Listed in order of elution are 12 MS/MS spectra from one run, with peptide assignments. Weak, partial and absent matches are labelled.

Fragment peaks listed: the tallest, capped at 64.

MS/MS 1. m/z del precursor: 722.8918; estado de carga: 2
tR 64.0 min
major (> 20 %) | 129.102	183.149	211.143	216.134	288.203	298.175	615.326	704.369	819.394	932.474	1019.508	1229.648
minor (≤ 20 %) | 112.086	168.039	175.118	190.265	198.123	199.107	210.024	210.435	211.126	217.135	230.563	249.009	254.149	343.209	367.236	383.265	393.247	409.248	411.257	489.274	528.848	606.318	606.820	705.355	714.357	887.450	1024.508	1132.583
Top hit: SKPLSLN[Deamidated]TNSNLR
Est. probability: 80%
Alternatives: SKPLSLNTN[Deamidated]SNLR, 15%
Too few site-determining ions to place the modification firmly.
Fragment annotation under the best match: 112.086 (Imm-R-NH3), 175.118 (y1), 183.149 (int. PL-CO), 198.123 (b2-H2O), 199.107 (b2-NH3), 211.143 (int. PL), 216.134 (b2), 217.135 (b2 iso1), 288.203 (y2), 298.175 (int. PLS), 409.248 (b4-NH3), 411.257 (int. PLSL), 489.274 (y4), 606.318 (y11-H2O++), 606.820 (y11-NH3++), 615.326 (y11++), 704.369 (y6), 819.394 (y7), 932.474 (y8), 1019.508 (y9), 1132.583 (y10), 1229.648 (y11)

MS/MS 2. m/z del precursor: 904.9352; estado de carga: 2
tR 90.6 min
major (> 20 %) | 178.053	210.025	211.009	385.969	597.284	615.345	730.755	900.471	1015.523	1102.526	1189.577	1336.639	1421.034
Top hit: VAQSSFSSN[Deamidated]GEVPETLR
Est. probability: 85%
Calculated monoisotopic mass: 1807.8588 Da | Precursor error: -1.6 ppm | Intensity explained: 50% | Bond coverage: 6 of 16 | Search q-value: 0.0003
Fragment annotation: 615.345 (y5), 900.471 (y8), 1015.523 (y9), 1102.526 (y10), 1189.577 (y11), 1336.639 (y12)

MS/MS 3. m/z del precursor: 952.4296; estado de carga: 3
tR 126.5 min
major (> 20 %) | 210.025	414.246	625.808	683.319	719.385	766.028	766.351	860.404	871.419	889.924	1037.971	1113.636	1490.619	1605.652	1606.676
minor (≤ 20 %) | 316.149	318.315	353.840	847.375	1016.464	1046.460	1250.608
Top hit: SLDEN[Deamidated]GFPTDARADDYARWMEAPAR
Est. probability: 90%
Calculated monoisotopic mass: 2854.2617 Da | Precursor error: +1.9 ppm | Intensity explained: 51% | Bond coverage: 6 of 24
Fragment annotation: 316.149 (b3), 414.246 (y4), 625.808 (y10++), 683.319 (y11++), 847.375 (y22+++), 860.404 (y7), 889.924 (y15++), 1037.971 (y18-NH3++), 1250.608 (y10), 1490.619 (b14), 1605.652 (b15)

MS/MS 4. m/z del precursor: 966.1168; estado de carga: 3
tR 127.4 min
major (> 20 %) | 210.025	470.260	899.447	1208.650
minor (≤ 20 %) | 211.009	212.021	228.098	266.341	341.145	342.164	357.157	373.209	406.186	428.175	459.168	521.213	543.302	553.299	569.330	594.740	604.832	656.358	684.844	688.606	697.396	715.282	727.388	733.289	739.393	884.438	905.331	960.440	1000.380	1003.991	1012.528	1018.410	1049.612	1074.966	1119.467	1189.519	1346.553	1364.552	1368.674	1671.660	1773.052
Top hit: SPNESSM[Oxidation]GDITSGTFC[Carbamidomethyl]PVIGDASVPPEK as its M+1 isotope
Est. probability: 90%
Calculated monoisotopic mass: 2894.2950 Da | Intensity explained: 55% | Bond coverage: 10 of 27 | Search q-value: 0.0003
Fragment annotation: 341.145 (int. PNE), 357.157 (int. C[Carbamidomethyl]PV), 373.209 (y3), 428.175 (b4), 470.260 (y4), 553.299 (int. PVIGDA), 569.330 (y5), 604.832 (y12++), 656.358 (y6), 684.844 (y13++), 727.388 (y7), 899.447 (y9), 1012.528 (y10), 1208.650 (y12), 1368.674 (y13)

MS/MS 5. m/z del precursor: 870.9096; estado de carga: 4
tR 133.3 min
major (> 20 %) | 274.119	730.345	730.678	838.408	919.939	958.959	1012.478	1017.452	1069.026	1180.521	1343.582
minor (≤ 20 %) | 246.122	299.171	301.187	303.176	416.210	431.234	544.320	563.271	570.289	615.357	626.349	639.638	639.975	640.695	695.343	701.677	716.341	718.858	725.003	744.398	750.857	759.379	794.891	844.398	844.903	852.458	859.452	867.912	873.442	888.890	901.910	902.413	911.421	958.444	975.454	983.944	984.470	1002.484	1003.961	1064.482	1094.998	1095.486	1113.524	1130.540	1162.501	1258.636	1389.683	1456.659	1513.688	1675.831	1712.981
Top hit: KLSEEEWDYYLGQYSAQMKQEEEAIQQR as its M+1 isotope
Est. probability: 99%
Calculated monoisotopic mass: 3478.5987 Da | Intensity explained: 57% | Bond coverage: 21 of 27 | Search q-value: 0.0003
Fragment annotation: 299.171 (int. LGQ), 303.176 (y2), 431.234 (y3), 544.320 (y4), 615.357 (y5), 695.343 (y11++), 716.341 (b6), 744.398 (y6), 750.857 (y12-NH3++), 759.379 (y12++), 794.891 (y13++), 838.408 (y14++), 873.442 (y7), 902.413 (b7), 911.421 (y15-NH3++), 919.939 (y15++), 975.454 (y16-NH3++), 984.470 (y8-H2O), 1002.484 (y8), 1003.961 (y17-NH3++), 1012.478 (y17++), 1017.452 (b8), 1069.026 (y18++), 1113.524 (y9-NH3), 1130.540 (y9), 1162.501 (b9-H2O), 1180.521 (b9), 1258.636 (y10), 1343.582 (b10), 1389.683 (y11), 1456.659 (b11), 1513.688 (b12)

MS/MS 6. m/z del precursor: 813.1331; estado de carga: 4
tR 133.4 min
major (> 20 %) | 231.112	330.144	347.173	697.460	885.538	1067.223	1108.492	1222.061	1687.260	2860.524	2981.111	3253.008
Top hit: QFAQEAMYMERYAEHDFDTTSPAVLAVK as its M+1 isotope
Est. probability: 60%
Fragment annotation: 330.144 (b3-NH3), 347.173 (b3), 697.460 (y7), 885.538 (y9), 1222.061 (y21++)

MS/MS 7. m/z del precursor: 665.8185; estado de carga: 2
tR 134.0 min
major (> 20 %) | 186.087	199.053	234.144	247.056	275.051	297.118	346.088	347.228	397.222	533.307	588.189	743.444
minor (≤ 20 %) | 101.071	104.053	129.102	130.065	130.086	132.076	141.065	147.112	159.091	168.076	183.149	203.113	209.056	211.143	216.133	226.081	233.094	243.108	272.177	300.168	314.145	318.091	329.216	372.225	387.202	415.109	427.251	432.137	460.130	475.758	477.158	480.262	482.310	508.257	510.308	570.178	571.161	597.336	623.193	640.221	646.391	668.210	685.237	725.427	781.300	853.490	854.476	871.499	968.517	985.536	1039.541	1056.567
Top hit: C[Pyro-carbamidomethyl]MANQPLWLSK
Est. probability: 75%
Fragment annotation: 101.071 (Imm-Q), 104.053 (Imm-M), 129.102 (y1-H2O), 130.086 (y1-NH3), 147.112 (y1), 159.091 (Imm-W), 183.149 (int. PL-CO), 186.087 (int. AN), 211.143 (int. PL), 216.133 (y2-H2O), 234.144 (y2), 243.108 (int. NQ), 247.056 (a2), 272.177 (int. LW-CO), 275.051 (b2), 300.168 (int. LW), 314.145 (int. ANQ), 318.091 (a3), 329.216 (y3-H2O), 346.088 (b3), 347.228 (y3), 372.225 (y6++), 387.202 (int. WLS), 397.222 (int. PLW), 427.251 (y7-H2O++), 432.137 (a4), 460.130 (b4), 510.308 (int. PLWL), 533.307 (y4), 570.178 (b5-H2O), 571.161 (b5-NH3), 588.189 (b5), 597.336 (int. PLWLS), 646.391 (y5), 668.210 (b6-NH3), 685.237 (b6), 725.427 (y6-H2O), 743.444 (y6), 781.300 (b7-NH3), 853.490 (y7-H2O), 854.476 (y7-NH3), 871.499 (y7), 968.517 (y8-NH3), 985.536 (y8)

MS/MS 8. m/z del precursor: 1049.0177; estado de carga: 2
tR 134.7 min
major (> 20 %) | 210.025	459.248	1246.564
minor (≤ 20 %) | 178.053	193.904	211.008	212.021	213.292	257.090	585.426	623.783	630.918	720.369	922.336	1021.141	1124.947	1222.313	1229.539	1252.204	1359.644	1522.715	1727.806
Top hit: LVGTGFYIPPEWYN[Deamidated]HFR
Est. probability: 85%
Calculated monoisotopic mass: 2096.0156 Da | Precursor error: +2.5 ppm | Intensity explained: 50% | Bond coverage: 4 of 16 | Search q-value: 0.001
Fragment annotation: 459.248 (y3), 623.783 (y9++), 720.369 (b7-H2O), 1229.539 (y9-NH3), 1246.564 (y9), 1359.644 (y10), 1522.715 (y11)

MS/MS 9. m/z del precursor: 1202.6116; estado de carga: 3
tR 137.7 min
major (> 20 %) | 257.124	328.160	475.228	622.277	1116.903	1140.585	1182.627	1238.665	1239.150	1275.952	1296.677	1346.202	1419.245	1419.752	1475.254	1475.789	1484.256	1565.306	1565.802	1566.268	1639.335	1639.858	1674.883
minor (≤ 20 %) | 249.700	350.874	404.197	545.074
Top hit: NAAAFYEFVDNNFLN[Deamidated]NKRPPVPGGAWPLESLR as its M+1 isotope
Est. probability: 25%
Alternatives: NAAAFYEFVDN[Deamidated]NFLNNKRPPVPGGAWPLESLR as its M+1 isotope, 25%; NAAAFYEFVDNN[Deamidated]FLNNKRPPVPGGAWPLESLR as its M+1 isotope, 25%; NAAAFYEFVDNNFLNN[Deamidated]KRPPVPGGAWPLESLR as its M+1 isotope, 15%
Fragment annotation under the best match: 257.124 (b3), 328.160 (b4), 475.228 (b5), 1116.903 (y29+++), 1182.627 (y11), 1239.150 (y22++), 1296.677 (y23++), 1346.202 (y24++), 1419.752 (y25++), 1475.254 (y26-H2O++), 1475.789 (y14), 1484.256 (y26++), 1565.802 (y27++), 1639.335 (y28++)

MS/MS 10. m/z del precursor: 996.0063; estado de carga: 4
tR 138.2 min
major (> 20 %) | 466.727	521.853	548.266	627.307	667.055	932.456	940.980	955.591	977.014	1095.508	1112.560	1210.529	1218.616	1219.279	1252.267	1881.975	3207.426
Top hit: IIVPVFNLNNEVTHTRELDPFVFGMYPETEELSK as its M+3 isotope
Est. probability: 35%
Alternatives: IIVPVFNLNN[Deamidated]EVTHTRELDPFVFGMYPETEELSK as its M+2 isotope, 10%; IIVPVFNLN[Deamidated]NEVTHTRELDPFVFGMYPETEELSK as its M+2 isotope, 10%; IIVPVFN[Deamidated]LNNEVTHTRELDPFVFGMYPETEELSK as its M+2 isotope, 5%
Deamidation and a 13C precursor both add about 1 Da.
Fragment annotation under the best match: 466.727 (y8++), 548.266 (y9++), 932.456 (y8), 1095.508 (y9)

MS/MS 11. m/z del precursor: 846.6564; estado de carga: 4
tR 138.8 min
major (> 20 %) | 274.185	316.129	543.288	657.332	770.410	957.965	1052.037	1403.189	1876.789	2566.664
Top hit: VYDKLSENDDTFVWLC[Carbamidomethyl]HTAMSVLNPGDVR as its M+2 isotope
Est. probability: 60%
Fragment annotation: 274.185 (y2), 543.288 (y5), 657.332 (y6), 770.410 (y7)

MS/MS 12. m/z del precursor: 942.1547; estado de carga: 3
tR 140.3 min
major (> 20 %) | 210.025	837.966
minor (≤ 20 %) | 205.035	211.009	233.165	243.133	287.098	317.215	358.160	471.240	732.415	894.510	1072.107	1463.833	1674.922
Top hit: N[Deamidated]GNFMDLELLPNPSHLEAVNSLVLGK as its M+2 isotope
Est. probability: 50%
Alternatives: NGN[Deamidated]FMDLELLPNPSHLEAVNSLVLGK as its M+2 isotope, 10%
Fragment annotation under the best match: 243.133 (int. LE), 287.098 (b3), 317.215 (y3), 358.160 (int. DLE), 732.415 (y14++), 837.966 (y16++), 894.510 (y17++), 1072.107 (y20++), 1463.833 (y14), 1674.922 (y16)

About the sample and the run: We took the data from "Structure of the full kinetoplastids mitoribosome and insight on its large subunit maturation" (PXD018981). The study's record names Leishmania tarentolae and Trypanosoma cruzi cruzi. Proteolysis: trypsin. Instrument = Q Exactive.